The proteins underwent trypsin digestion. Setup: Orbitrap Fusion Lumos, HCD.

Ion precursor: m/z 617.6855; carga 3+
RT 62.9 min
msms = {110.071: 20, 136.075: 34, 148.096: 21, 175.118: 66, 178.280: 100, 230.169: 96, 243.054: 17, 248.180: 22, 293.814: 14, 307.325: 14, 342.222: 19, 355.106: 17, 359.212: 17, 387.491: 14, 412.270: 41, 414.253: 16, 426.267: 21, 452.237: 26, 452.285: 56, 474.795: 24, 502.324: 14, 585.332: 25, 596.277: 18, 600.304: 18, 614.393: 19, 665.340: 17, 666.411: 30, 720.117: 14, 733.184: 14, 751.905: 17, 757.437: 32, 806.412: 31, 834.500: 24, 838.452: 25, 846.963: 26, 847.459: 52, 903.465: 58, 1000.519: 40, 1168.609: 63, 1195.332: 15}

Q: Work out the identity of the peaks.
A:
y1 175.118
y6 596.277
y8 806.412
y9 903.465
y9++ 452.237
y10 1000.519
y12 1168.609
b2 414.253
b4++ 342.222
b6++ 426.267
b7++ 474.795
b14++ 757.437
b4-NH3 666.411
b6-NH3 834.500
imm Y 136.075
whole tag 230.169

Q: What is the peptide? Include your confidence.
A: (tmt)-PSLRPAPPPISGGGYR
Confidence in the match: very strong, 99%

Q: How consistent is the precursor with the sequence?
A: The theoretical m/z is 617.6861, which gives an error of -1.0 ppm.